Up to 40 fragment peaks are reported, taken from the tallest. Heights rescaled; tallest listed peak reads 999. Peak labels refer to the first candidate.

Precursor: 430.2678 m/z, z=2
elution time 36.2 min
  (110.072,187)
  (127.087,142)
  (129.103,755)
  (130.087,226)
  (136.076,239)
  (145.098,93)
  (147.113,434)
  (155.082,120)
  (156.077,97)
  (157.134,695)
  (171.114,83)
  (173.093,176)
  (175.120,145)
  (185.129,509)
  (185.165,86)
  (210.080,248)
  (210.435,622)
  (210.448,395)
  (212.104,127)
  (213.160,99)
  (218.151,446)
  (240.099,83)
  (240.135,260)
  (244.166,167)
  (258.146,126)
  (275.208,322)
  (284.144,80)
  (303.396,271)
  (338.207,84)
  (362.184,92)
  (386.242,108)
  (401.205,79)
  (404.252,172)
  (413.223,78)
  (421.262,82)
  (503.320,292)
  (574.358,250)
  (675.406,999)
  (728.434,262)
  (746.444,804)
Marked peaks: 129.103 y(1)-H2O+, 130.087 y(1)-NH3+, 145.098 int AT-CO, 147.113 y(1)+, 155.082 int AT-H2O, 157.134 a(2)+, 171.114 int AV, 173.093 int AT, 185.129 b(2)+, 240.135 int EK-H2O, 258.146 int EK, 275.208 y(2)+, 338.207 y(6)++, 386.242 y(3)-H2O+, 401.205 int TAVE, 404.252 y(3)+, 421.262 precursor-H2O++, 503.320 y(4)+, 574.358 y(5)+, 675.406 y(6)+, 728.434 y(7)-H2O+, 746.444 y(7)+
Proposed sequence: IATAVEKK
Reliability: 99%
Precursor mass error: +4.2 ppm
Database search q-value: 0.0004
Protein match: Enolase (Eno, P15007)
Position in protein: 396-403
Taxon: Drosophila melanogaster
Neutral mass: 858.521 Da
Order not fixed by the main ion series: none

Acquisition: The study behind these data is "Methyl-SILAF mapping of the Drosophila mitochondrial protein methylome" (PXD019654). Organism of origin: Drosophila melanogaster. Protease for the digest: trypsin. Tandem mass spectra were obtained by HCD.